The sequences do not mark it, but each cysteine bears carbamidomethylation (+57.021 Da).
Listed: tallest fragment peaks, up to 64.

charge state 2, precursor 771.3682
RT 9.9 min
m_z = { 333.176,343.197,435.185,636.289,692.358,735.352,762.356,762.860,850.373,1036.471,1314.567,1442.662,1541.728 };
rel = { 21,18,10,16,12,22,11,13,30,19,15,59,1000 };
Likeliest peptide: VKDYSVDVSTDGEK
Match confidence: very strong
PTMs: none
Formula: C65H104N16O27
Calculated monoisotopic mass: 1540.7257 Da
Bonds covered: 8 of 13
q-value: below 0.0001
Protein match: beta-galactosidase (Amuc_0824, B2UQC2)
Species: Akkermansia muciniphila
Peaks accounted for: 333.176 -> y3 | 343.197 -> b3 | 636.289 -> y6 | 692.358 -> b6 | 735.352 -> y7 | 762.356 -> prec-18^2+ | 762.860 -> prec-17^2+ | 850.373 -> y8 | 1036.471 -> y10 | 1314.567 -> y12 | 1442.662 -> y13 | 1541.728 -> prec

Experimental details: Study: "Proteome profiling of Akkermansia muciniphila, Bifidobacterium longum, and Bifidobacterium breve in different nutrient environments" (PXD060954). The sample under study is from Akkermansia muciniphila ATCC BAA-835. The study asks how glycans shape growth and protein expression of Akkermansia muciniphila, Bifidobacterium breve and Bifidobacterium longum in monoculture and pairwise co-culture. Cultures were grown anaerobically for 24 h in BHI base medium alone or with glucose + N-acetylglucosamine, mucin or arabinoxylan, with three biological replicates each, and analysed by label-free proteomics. Sample details: strain: ATCC BAA-835; treatment: monoculture; medium: BHI base medium; material: cell pellet; time: 24 h. Protein cleavage by trypsin. Acquisition instrument: timsTOF Pro.